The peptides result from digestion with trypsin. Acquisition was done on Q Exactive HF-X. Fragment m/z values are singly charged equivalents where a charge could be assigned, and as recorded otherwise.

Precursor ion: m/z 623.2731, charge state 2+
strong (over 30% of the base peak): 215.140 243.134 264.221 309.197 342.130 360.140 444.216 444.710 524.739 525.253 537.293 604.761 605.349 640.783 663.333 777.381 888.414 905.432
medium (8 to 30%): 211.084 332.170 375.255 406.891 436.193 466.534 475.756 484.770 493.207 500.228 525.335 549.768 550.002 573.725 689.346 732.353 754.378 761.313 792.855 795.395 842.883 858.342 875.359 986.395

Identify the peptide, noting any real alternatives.
LEQNGS[Phospho]PMGAR[Label:13C(6)] 99%

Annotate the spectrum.
y5	537.29
a2	215.14
y8-98	777.38
y3	309.20
y7-98	663.33
b2	243.13
y9-98	905.43
y8	875.36
y9-18(2+)	493.21
y9-17	986.40
y7	761.31
y7-98(2+)	332.17

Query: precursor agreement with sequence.
Theoretical m/z 623.2731; mass error 0.0 ppm.

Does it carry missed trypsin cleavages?
No missed sites.

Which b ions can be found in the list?
b2.

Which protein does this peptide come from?
DNA-binding protein SATB2 (SATB2, Q9UPW6), residues 34 to 44.